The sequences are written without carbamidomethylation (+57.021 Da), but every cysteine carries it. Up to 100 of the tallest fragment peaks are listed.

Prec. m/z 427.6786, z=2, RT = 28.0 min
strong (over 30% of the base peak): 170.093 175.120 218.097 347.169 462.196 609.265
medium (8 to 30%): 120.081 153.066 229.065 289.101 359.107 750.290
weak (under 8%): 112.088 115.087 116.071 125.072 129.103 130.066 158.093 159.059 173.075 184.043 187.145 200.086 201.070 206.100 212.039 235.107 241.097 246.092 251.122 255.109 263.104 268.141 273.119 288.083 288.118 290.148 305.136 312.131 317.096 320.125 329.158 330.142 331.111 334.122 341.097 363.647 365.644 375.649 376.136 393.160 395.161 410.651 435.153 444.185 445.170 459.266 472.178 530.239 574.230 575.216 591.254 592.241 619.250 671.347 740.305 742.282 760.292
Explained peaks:
- 112.088: imm R-17
- 120.081: imm F
- 158.093: y1-17
- 175.120: y1
- 218.097: a2
- 229.065: b2-17
- 235.107: int(FD-28)
- 246.092: b2
- 263.104: int(FD)
- 273.119: y2-17
- 288.083: int(DGD)
- 290.148: y2
- 305.136: y5^2+
- 320.125: int(FDG)
- 329.158: y3-18
- 330.142: y3-17
- 347.169: y3
- 376.136: b3-17
- 393.160: b3
- 435.153: int(FDGD)
- 444.185: y4-18
- 445.170: y4-17
- 462.196: y4
- 591.254: y5-18
- 592.241: y5-17
- 609.265: y5
- 740.305: y6
Likeliest peptide: NMFDGDR (prob. 99%)
Molecular formula: C34H51N11O13S
Explained intensity: 65%
Source protein: Serine/threonine-protein phosphatase 6 regulatory subunit 2 (PPP6R2, O75170)
Residues: 254-260
Residues the ladder does not order: none

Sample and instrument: Organism(s): Homo sapiens. Digestion protease: trypsin. The spectra were recorded with HCD fragmentation.